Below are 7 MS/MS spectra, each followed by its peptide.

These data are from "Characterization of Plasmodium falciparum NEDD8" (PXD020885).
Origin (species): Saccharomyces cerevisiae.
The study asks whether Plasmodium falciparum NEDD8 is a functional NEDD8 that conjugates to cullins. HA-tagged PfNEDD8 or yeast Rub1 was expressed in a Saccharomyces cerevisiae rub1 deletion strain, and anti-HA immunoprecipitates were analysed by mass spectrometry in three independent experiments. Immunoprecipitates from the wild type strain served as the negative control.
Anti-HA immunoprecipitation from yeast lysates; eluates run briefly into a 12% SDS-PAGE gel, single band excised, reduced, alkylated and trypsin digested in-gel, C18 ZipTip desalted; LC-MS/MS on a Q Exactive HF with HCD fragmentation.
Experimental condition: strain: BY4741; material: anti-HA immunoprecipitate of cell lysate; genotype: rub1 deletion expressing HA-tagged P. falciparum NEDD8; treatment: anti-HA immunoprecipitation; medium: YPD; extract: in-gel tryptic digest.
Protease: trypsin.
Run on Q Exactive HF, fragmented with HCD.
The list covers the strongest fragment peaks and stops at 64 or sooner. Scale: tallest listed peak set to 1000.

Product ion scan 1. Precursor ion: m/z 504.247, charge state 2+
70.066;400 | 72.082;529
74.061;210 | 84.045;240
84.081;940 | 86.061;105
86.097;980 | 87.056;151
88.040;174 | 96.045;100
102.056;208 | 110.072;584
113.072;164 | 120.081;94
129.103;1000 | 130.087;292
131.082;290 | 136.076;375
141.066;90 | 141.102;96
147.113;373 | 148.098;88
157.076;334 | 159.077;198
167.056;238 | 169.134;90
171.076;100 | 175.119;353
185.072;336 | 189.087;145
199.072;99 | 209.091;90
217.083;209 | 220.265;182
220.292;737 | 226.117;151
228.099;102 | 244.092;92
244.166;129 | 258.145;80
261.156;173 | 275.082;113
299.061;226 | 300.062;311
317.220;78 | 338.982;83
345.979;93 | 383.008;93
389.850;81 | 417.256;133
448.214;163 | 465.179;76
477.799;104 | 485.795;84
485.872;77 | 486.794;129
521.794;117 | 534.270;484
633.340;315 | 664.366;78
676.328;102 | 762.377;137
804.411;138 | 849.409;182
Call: GTSEVGC[Carbamidomethyl]GLK - firm
Modified residues: carbamidomethylation on C7
Monoisotopic mass: 1006.4753 Da
Share of listed intensity explained: 46%
Ion assignments:
70.066;400 ? | 72.082;529 immonium V
74.061;210 immonium T | 84.045;240 immonium E-18
84.081;940 immonium K-17 | 86.061;105 ?
86.097;980 immonium L/I | 87.056;151 ?
88.040;174 ? | 96.045;100 ?
102.056;208 immonium E | 110.072;584 ?
113.072;164 ? | 120.081;94 ?
129.103;1000 y1-18 | 130.087;292 y1-17
131.082;290 a2 | 136.076;375 ?
141.066;90 b2-18 | 141.102;96 ?
147.113;373 y1 | 148.098;88 ?
157.076;334 ? | 159.077;198 b2
167.056;238 ? | 169.134;90 ?
171.076;100 ? | 175.119;353 ?
185.072;336 ? | 189.087;145 ?
199.072;99 ? | 209.091;90 ?
217.083;209 ? | 220.265;182 ?
220.292;737 ? | 226.117;151 ?
228.099;102 b3-18 | 244.092;92 ?
244.166;129 ? | 258.145;80 ?
261.156;173 ? | 275.082;113 internal-GC[Carbamidomethyl]G
299.061;226 ? | 300.062;311 ?
317.220;78 y3 | 338.982;83 ?
345.979;93 ? | 383.008;93 ?
389.850;81 ? | 417.256;133 ?
448.214;163 ? | 465.179;76 ?
477.799;104 ? | 485.795;84 ?
485.872;77 ? | 486.794;129 ?
521.794;117 ? | 534.270;484 y5
633.340;315 y6 | 664.366;78 ?
676.328;102 ? | 762.377;137 y7
804.411;138 ? | 849.409;182 y8

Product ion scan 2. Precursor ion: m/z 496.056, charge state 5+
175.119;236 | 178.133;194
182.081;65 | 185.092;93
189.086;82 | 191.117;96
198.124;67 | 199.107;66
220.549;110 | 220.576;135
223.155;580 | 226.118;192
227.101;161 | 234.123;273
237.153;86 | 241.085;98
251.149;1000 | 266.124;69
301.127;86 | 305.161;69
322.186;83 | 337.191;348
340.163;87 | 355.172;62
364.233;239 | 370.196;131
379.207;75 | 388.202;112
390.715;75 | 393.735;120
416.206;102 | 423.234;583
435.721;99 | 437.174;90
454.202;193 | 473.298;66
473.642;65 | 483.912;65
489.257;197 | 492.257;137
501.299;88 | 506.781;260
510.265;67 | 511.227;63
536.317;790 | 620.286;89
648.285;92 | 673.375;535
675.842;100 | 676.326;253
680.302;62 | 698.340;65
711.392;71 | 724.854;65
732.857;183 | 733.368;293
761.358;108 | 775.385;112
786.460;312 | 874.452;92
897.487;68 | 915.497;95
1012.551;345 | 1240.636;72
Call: LHIHQTSGHPQNNPELHITFR - firm
Modified residues: none
Monoisotopic mass: 2475.2520 Da
Share of listed intensity explained: 68%
Ion assignments:
175.119;236 y1 | 178.133;194 ?
182.081;65 ? | 185.092;93 ?
189.086;82 internal-TS | 191.117;96 ?
198.124;67 internal-PQ-28 | 199.107;66 internal-PE-28
220.549;110 ? | 220.576;135 ?
223.155;580 a2 | 226.118;192 internal-PQ
227.101;161 internal-PE | 234.123;273 ?
237.153;86 ? | 241.085;98 ?
251.149;1000 b2 | 266.124;69 internal-HQ
301.127;86 ? | 305.161;69 y2-17
322.186;83 y2 | 337.191;348 y5^2+
340.163;87 internal-PQN | 355.172;62 ?
364.233;239 b3 | 370.196;131 b10^3+
379.207;75 internal-IHQ | 388.202;112 ?
390.715;75 ? | 393.735;120 y6^2+
416.206;102 ? | 423.234;583 y3
435.721;99 ? | 437.174;90 ?
454.202;193 internal-HQTS | 473.298;66 ?
473.642;65 ? | 483.912;65 ?
489.257;197 y12^3+ | 492.257;137 ?
501.299;88 ? | 506.781;260 y8^2+
510.265;67 ? | 511.227;63 ?
536.317;790 y4 | 620.286;89 ?
648.285;92 ? | 673.375;535 y5
675.842;100 b12^2+ | 676.326;253 ?
680.302;62 internal-PQNNPE | 698.340;65 ?
711.392;71 ? | 724.854;65 ?
732.857;183 b13^2+ | 733.368;293 ?
761.358;108 ? | 775.385;112 ?
786.460;312 y6 | 874.452;92 b8
897.487;68 y7-18 | 915.497;95 y7
1012.551;345 y8 | 1240.636;72 y10

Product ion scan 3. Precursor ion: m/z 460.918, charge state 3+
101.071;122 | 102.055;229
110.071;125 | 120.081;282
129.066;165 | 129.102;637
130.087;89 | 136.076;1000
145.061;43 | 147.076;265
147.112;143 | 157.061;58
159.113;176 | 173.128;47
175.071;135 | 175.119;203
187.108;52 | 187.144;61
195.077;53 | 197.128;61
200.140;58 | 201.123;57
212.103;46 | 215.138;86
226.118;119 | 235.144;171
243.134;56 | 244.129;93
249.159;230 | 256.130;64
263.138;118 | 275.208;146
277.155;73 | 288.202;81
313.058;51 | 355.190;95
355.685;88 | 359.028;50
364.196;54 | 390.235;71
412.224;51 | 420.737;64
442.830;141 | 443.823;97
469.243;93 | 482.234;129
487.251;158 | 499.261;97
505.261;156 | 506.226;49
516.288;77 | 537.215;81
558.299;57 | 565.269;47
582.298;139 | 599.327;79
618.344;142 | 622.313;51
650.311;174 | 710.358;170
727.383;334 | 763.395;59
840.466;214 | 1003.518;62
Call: SGDKVYILDDKK - firm
Modified residues: none
Monoisotopic mass: 1379.7296 Da
Share of listed intensity explained: 36%
Ion assignments:
101.071;122 ? | 102.055;229 ?
110.071;125 ? | 120.081;282 ?
129.066;165 ? | 129.102;637 y1-18
130.087;89 y1-17 | 136.076;1000 immonium Y
145.061;43 b2 | 147.076;265 ?
147.112;143 y1 | 157.061;58 ?
159.113;176 ? | 173.128;47 ?
175.071;135 ? | 175.119;203 ?
187.108;52 y3-17^2+ | 187.144;61 ?
195.077;53 ? | 197.128;61 ?
200.140;58 ? | 201.123;57 ?
212.103;46 ? | 215.138;86 ?
226.118;119 ? | 235.144;171 ?
243.134;56 ? | 244.129;93 b5^2+
249.159;230 ? | 256.130;64 ?
263.138;118 ? | 275.208;146 y2
277.155;73 ? | 288.202;81 ?
313.058;51 ? | 355.190;95 ?
355.685;88 ? | 359.028;50 ?
364.196;54 ? | 390.235;71 y3
412.224;51 ? | 420.737;64 ?
442.830;141 ? | 443.823;97 ?
469.243;93 b5-18 | 482.234;129 ?
487.251;158 b5 | 499.261;97 ?
505.261;156 y4 | 506.226;49 ?
516.288;77 ? | 537.215;81 ?
558.299;57 ? | 565.269;47 ?
582.298;139 ? | 599.327;79 ?
618.344;142 y5 | 622.313;51 ?
650.311;174 b6 | 710.358;170 ?
727.383;334 ? | 763.395;59 b7
840.466;214 ? | 1003.518;62 ?

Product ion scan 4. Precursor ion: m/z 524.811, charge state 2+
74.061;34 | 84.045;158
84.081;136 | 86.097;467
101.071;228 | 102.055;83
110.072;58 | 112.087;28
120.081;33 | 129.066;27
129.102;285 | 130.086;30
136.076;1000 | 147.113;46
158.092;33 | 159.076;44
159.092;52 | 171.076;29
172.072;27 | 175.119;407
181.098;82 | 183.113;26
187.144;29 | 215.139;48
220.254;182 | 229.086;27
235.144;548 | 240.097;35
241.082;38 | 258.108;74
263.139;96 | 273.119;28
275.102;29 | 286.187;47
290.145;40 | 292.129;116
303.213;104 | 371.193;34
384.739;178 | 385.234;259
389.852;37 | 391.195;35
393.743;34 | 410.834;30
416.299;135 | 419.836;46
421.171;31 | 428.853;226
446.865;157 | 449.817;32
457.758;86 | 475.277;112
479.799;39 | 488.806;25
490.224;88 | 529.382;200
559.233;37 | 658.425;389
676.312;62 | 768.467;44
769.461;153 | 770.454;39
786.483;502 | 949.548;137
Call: VYQEIIKR - firm
Modified residues: none
Monoisotopic mass: 1047.6077 Da
Share of listed intensity explained: 73%
Ion assignments:
74.061;34 ? | 84.045;158 immonium E-18
84.081;136 immonium K-17 | 86.097;467 immonium L/I
101.071;228 immonium Q | 102.055;83 immonium E
110.072;58 ? | 112.087;28 immonium R-17
120.081;33 ? | 129.066;27 ?
129.102;285 ? | 130.086;30 ?
136.076;1000 immonium Y | 147.113;46 ?
158.092;33 y1-17 | 159.076;44 ?
159.092;52 ? | 171.076;29 ?
172.072;27 ? | 175.119;407 y1
181.098;82 ? | 183.113;26 ?
187.144;29 ? | 215.139;48 ?
220.254;182 ? | 229.086;27 ?
235.144;548 a2 | 240.097;35 internal-QE-18
241.082;38 ? | 258.108;74 internal-QE
263.139;96 b2 | 273.119;28 ?
275.102;29 ? | 286.187;47 y2-17
290.145;40 ? | 292.129;116 internal-YQ
303.213;104 y2 | 371.193;34 internal-QEI
384.739;178 y6-18^2+ | 385.234;259 y6-17^2+
389.852;37 ? | 391.195;35 b3
393.743;34 y6^2+ | 410.834;30 ?
416.299;135 y3 | 419.836;46 ?
421.171;31 internal-YQE | 428.853;226 ?
446.865;157 ? | 449.817;32 ?
457.758;86 ? | 475.277;112 y7^2+
479.799;39 ? | 488.806;25 ?
490.224;88 ? | 529.382;200 y4
559.233;37 ? | 658.425;389 y5
676.312;62 ? | 768.467;44 y6-18
769.461;153 y6-17 | 770.454;39 ?
786.483;502 y6 | 949.548;137 y7

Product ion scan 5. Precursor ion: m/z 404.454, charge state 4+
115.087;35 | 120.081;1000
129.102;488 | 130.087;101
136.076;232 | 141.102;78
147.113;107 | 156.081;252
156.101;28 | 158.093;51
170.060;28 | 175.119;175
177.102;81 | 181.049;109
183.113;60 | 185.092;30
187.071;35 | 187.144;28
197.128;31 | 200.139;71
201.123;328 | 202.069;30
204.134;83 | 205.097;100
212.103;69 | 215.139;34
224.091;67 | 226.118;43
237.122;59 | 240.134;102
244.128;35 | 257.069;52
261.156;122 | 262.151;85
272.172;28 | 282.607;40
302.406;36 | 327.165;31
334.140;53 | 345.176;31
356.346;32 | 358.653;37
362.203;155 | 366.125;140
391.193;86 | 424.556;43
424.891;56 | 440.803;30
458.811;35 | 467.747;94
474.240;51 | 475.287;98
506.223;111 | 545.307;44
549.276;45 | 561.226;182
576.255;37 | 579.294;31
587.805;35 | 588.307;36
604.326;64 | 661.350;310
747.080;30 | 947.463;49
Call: DLDPNIKDKENEGK - good
Modified residues: none
Monoisotopic mass: 1613.7897 Da
Share of listed intensity explained: 23%
Ion assignments:
115.087;35 ? | 120.081;1000 ?
129.102;488 y1-18 | 130.087;101 y1-17
136.076;232 ? | 141.102;78 ?
147.113;107 y1 | 156.081;252 ?
156.101;28 ? | 158.093;51 ?
170.060;28 ? | 175.119;175 ?
177.102;81 ? | 181.049;109 ?
183.113;60 ? | 185.092;30 ?
187.071;35 ? | 187.144;28 ?
197.128;31 ? | 200.139;71 ?
201.123;328 a2 | 202.069;30 ?
204.134;83 y2 | 205.097;100 ?
212.103;69 ? | 215.139;34 ?
224.091;67 ? | 226.118;43 ?
237.122;59 ? | 240.134;102 ?
244.128;35 ? | 257.069;52 ?
261.156;122 ? | 262.151;85 ?
272.172;28 ? | 282.607;40 ?
302.406;36 ? | 327.165;31 ?
334.140;53 ? | 345.176;31 ?
356.346;32 ? | 358.653;37 ?
362.203;155 ? | 366.125;140 ?
391.193;86 ? | 424.556;43 y11^3+
424.891;56 y11^3+ isotope | 440.803;30 ?
458.811;35 ? | 467.747;94 ?
474.240;51 y8^2+ | 475.287;98 ?
506.223;111 ? | 545.307;44 ?
549.276;45 ? | 561.226;182 ?
576.255;37 y5 | 579.294;31 y10-17^2+
587.805;35 y10^2+ | 588.307;36 y10^2+ isotope
604.326;64 ? | 661.350;310 ?
747.080;30 ? | 947.463;49 y8

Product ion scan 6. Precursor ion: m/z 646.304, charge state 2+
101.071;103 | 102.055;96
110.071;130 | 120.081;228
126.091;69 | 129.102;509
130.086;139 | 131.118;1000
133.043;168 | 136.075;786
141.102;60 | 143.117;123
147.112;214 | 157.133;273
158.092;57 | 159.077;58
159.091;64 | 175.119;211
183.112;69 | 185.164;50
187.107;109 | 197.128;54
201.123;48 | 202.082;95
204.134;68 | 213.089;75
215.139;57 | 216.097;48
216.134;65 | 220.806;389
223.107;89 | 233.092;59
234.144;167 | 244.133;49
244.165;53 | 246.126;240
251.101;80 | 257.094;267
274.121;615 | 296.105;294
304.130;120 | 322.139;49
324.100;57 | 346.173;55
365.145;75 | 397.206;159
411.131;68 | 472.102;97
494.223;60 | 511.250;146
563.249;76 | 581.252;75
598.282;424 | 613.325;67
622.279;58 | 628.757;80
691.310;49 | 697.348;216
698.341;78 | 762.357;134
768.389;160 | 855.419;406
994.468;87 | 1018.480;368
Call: LC[Carbamidomethyl]YSAVSNYSK - firm
Modified residues: carbamidomethylation on C2
Monoisotopic mass: 1290.5914 Da
Share of listed intensity explained: 58%
Ion assignments:
101.071;103 ? | 102.055;96 ?
110.071;130 ? | 120.081;228 ?
126.091;69 ? | 129.102;509 y1-18
130.086;139 y1-17 | 131.118;1000 ?
133.043;168 immonium C(cam) | 136.075;786 immonium Y
141.102;60 ? | 143.117;123 ?
147.112;214 y1 | 157.133;273 ?
158.092;57 ? | 159.077;58 internal-SA
159.091;64 ? | 175.119;211 ?
183.112;69 ? | 185.164;50 ?
187.107;109 internal-VS | 197.128;54 ?
201.123;48 ? | 202.082;95 internal-SN
204.134;68 ? | 213.089;75 ?
215.139;57 ? | 216.097;48 ?
216.134;65 y2-18 | 220.806;389 ?
223.107;89 internal-YS-28 | 233.092;59 internal-YS-18
234.144;167 y2 | 244.133;49 ?
244.165;53 ? | 246.126;240 a2
251.101;80 internal-YS | 257.094;267 ?
274.121;615 b2 | 296.105;294 internal-C[Carbamidomethyl]Y-28
304.130;120 internal-YSA-18 | 322.139;49 internal-YSA
324.100;57 internal-C[Carbamidomethyl]Y | 346.173;55 ?
365.145;75 internal-SNY | 397.206;159 y3
411.131;68 internal-C[Carbamidomethyl]YS | 472.102;97 ?
494.223;60 y4-17 | 511.250;146 y4
563.249;76 ? | 581.252;75 y5-17
598.282;424 y5 | 613.325;67 ?
622.279;58 ? | 628.757;80 ?
691.310;49 ? | 697.348;216 y6
698.341;78 ? | 762.357;134 ?
768.389;160 y7 | 855.419;406 y8
994.468;87 ? | 1018.480;368 y9

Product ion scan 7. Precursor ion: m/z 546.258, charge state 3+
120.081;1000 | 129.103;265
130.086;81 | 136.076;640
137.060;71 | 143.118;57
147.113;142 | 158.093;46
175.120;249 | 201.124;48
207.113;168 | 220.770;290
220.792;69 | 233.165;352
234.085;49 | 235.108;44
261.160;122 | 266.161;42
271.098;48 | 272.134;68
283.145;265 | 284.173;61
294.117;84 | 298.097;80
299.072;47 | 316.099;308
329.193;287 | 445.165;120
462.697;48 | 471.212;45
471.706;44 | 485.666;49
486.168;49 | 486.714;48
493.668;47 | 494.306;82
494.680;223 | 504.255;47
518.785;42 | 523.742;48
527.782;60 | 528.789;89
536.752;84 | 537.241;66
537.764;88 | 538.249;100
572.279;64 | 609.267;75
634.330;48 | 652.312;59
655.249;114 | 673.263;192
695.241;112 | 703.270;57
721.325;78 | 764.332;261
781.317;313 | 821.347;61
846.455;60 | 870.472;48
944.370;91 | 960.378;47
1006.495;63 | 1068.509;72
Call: AYVC[Carbamidomethyl]HC[Carbamidomethyl]TAEEIKR - good
Modified residues: carbamidomethylation on C4 and carbamidomethylation on C6
Monoisotopic mass: 1635.7497 Da
Share of listed intensity explained: 16%
Ion assignments:
120.081;1000 ? | 129.103;265 ?
130.086;81 ? | 136.076;640 immonium Y
137.060;71 ? | 143.118;57 ?
147.113;142 ? | 158.093;46 y1-17
175.120;249 y1 | 201.124;48 ?
207.113;168 a2 | 220.770;290 ?
220.792;69 ? | 233.165;352 ?
234.085;49 ? | 235.108;44 b2
261.160;122 ? | 266.161;42 ?
271.098;48 ? | 272.134;68 ?
283.145;265 ? | 284.173;61 ?
294.117;84 ? | 298.097;80 ?
299.072;47 ? | 316.099;308 ?
329.193;287 ? | 445.165;120 ?
462.697;48 ? | 471.212;45 ?
471.706;44 ? | 485.666;49 ?
486.168;49 ? | 486.714;48 ?
493.668;47 ? | 494.306;82 ?
494.680;223 ? | 504.255;47 ?
518.785;42 ? | 523.742;48 ?
527.782;60 ? | 528.789;89 ?
536.752;84 ? | 537.241;66 ?
537.764;88 ? | 538.249;100 ?
572.279;64 y9^2+ | 609.267;75 ?
634.330;48 ? | 652.312;59 ?
655.249;114 ? | 673.263;192 ?
695.241;112 ? | 703.270;57 ?
721.325;78 ? | 764.332;261 ?
781.317;313 ? | 821.347;61 ?
846.455;60 y7 | 870.472;48 ?
944.370;91 ? | 960.378;47 ?
1006.495;63 y8 | 1068.509;72 ?